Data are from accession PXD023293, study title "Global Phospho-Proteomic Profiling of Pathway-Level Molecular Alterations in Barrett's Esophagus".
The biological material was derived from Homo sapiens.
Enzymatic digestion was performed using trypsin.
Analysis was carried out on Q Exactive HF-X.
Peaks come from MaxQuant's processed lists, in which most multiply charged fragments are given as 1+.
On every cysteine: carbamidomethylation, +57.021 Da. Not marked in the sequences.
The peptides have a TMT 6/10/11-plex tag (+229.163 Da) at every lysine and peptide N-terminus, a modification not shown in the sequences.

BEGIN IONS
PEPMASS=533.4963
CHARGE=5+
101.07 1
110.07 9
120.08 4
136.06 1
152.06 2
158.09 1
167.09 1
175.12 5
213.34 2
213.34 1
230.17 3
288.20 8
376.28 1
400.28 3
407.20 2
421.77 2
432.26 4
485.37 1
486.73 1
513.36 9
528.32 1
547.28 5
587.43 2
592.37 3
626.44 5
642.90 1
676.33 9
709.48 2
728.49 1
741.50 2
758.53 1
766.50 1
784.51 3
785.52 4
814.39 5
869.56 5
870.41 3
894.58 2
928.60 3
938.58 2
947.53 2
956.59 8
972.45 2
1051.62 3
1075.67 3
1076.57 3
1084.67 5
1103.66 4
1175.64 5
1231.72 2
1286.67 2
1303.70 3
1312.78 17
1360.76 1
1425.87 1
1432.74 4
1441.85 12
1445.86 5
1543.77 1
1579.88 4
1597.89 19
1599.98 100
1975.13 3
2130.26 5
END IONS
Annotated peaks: 101.07: Q immonium | 110.07: H immonium | 120.08: F immonium | 230.17: intact tag | 376.28: y1 | 587.43: b1 | 741.50: b3 | 869.56: b4 | 928.60: a5 | 938.58: b5-H2O | 947.53: y5 | 956.59: b5 | 1075.67: a6 | 1076.57: y6 | 1103.66: b6 | 1175.64: y7 | 1231.72: b7 | 1286.67: y8-NH3 | 1303.70: y8 | 1360.76: b8 | 1432.74: y9 | 1543.77: y10-NH3
Candidate peptides:
1. KPGQSFQEQVEHYRDK - 99%
Chemical formula: C110[13C]12H190N29[15N]3O34; Precursor error: +0.6 ppm; Intensity explained: 21%; Organism: Homo sapiens; Order not shown by the fragments: P2-G3, H12-D15